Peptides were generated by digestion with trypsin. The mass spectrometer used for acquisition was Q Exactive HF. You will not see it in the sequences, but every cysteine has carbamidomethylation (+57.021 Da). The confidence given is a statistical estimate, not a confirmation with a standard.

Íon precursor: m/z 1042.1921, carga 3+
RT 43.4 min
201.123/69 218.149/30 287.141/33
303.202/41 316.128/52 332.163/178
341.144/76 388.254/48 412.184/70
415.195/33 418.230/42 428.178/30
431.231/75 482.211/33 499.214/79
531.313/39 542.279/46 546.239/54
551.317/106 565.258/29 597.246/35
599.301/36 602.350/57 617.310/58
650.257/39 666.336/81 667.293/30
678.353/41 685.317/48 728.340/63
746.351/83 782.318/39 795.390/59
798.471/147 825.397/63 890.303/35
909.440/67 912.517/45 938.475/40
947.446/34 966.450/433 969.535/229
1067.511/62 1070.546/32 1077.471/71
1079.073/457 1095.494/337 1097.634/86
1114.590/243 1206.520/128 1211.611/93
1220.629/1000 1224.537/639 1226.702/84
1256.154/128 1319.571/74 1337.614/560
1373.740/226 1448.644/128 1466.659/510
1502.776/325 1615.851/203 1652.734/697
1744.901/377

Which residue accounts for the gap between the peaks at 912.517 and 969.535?
The spacing of 57.018 matches glycine (G), whose residue mass is 57.021.

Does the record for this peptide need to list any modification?
Negative.

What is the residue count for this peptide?
30 amino acid residues.

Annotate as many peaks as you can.
303.202 y3 | 341.144 int PEN | 412.184 int PENA | 418.230 y4 | 428.178 int SPEN | 531.313 y5 | 542.279 int PTTIE | 597.246 b6-NH3 | 602.350 y6 | 685.317 b7 | 798.471 y8 | 912.517 y9 | 969.535 y10 | 1070.546 y20-NH3++ | 1079.073 y20++ | 1097.634 y11 | 1114.590 y21++ | 1211.611 y23-H2O++ | 1220.629 y23++ | 1256.154 y24++ | 1373.740 y13 | 1502.776 y14 | 1615.851 y15 | 1744.901 y16

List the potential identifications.
SVSPENAPDAPTTIEIEFEKGNPVAIDGVK
Assignment confidence: 99%
Alternatives: none close

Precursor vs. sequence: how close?
The computed m/z is 1042.1943; the error is therefore -2.1 ppm.

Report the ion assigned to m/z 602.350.
Ion: y6. m/z: 602.350. Corresponds to the last 6 residues (AIDGVK), charge 1+.

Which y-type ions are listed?
y3, y4, y5, y6, y8, y9, y10, y11, y13, y14, y15, y16, y20, y21, y23 and y24.

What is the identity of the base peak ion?
m/z 1220.629 is identified as y23++, representing the last 23 residues (PDAPTTIEIEFEKGNPVAIDGVK), charge 2+.